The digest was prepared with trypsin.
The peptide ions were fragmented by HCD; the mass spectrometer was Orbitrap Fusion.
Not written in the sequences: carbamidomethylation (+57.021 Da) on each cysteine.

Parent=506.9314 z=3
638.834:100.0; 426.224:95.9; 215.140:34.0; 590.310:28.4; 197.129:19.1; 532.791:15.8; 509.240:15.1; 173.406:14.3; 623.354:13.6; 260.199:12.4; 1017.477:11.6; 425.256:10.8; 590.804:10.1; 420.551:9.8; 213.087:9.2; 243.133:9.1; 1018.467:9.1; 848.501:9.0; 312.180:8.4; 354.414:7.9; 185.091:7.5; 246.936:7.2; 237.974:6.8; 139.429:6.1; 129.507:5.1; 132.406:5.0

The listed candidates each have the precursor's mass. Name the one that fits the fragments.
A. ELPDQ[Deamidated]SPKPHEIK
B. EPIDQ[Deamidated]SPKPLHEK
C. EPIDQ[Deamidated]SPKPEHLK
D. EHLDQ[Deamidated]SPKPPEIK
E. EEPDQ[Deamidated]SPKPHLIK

(A)

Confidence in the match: very likely, 95%
Fragment matches: y2 at 260.20; y5 at 623.35; y5^2+ at 312.18; y7 at 848.50; y9^2+ at 532.79; y10^2+ at 590.31; y11^2+ at 638.83; y11^3+ at 426.22; b2 at 243.13; a2 at 215.14; int(PD) at 213.09